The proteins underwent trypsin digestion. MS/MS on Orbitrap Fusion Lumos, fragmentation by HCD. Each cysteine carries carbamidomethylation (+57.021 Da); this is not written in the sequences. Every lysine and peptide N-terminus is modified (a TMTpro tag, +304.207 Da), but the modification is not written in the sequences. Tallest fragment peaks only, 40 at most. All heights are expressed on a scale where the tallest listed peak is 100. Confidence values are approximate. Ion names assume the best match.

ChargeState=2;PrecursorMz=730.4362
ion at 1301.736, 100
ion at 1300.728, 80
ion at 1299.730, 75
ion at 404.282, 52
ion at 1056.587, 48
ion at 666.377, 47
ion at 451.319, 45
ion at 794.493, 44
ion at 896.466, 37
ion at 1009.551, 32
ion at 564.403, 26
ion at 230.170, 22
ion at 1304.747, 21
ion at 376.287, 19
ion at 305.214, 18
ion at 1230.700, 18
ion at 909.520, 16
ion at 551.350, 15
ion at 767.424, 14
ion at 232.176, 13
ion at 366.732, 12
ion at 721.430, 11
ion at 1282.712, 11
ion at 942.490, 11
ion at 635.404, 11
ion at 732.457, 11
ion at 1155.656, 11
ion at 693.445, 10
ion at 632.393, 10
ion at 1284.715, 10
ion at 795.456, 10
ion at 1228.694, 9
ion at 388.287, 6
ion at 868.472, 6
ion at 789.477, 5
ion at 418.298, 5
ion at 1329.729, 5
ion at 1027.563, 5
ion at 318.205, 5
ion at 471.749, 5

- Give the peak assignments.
  451.32	y1 +K
564.40	y2 +L
693.45	y3 +E
794.49	y4 +T
909.52	y5 +D
1056.59	y6 +F
404.28	b1 +V
551.35	b2 +F
666.38	b3 +D
767.42	b4 +T
896.47	b5 +E
1009.55	b6 +L
376.29	a1
868.47	a5
721.43	parent-H2O²⁺
305.21	whole tag

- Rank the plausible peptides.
  VFDTELK (almost certain, 99%)